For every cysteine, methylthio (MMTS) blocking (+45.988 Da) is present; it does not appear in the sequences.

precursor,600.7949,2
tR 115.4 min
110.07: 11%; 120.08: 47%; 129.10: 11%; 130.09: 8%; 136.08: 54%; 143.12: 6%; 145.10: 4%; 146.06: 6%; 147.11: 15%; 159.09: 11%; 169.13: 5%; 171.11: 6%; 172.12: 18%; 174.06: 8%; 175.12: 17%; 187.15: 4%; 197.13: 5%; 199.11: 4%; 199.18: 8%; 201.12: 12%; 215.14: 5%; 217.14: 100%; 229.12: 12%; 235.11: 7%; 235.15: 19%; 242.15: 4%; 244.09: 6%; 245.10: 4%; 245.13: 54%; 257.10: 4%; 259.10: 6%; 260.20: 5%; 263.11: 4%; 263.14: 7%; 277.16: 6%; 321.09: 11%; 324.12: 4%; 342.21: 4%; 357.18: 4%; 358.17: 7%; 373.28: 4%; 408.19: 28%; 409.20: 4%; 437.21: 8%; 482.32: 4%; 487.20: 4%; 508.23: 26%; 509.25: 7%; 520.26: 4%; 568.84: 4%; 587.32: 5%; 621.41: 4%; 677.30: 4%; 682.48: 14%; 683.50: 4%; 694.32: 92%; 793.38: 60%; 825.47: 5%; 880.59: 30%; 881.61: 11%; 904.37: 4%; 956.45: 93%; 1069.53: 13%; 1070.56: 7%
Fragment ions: 136.08 is imm Y; 159.09 is imm W; 175.12 is y(1); 217.14 is a(2); 245.13 is b(2); 263.14 is int(YV); 324.12 is y(2); 408.19 is b(3); 508.23 is y(4); 520.26 is int(YVWA); 694.32 is y(5); 793.38 is y(6); 956.45 is y(7); 1069.53 is y(8)
Candidate sequences:
#1 MLYVWALCR - 99%
PTMs: only the fixed ones
Elemental formula: C55H85N13O11S3
Mass error: +8.2 ppm
Backbone bonds with an ion: 7 of 8
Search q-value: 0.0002
From protein: Mitochondrial import inner membrane translocase subunit TIM44 (Timm44, O35094)
Residues: 420-428
Organism: Rattus norvegicus

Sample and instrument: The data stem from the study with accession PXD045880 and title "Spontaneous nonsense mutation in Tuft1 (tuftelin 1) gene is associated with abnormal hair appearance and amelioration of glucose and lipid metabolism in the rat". The sample originates from Rattus norvegicus. The sample: strain: BXH6 recombinant inbred; material: liver; genotype: Tuft1 nonsense mutant. For digestion, trypsin was used. The peptide ions were fragmented by HCD; the mass spectrometer was Orbitrap Exploris 480.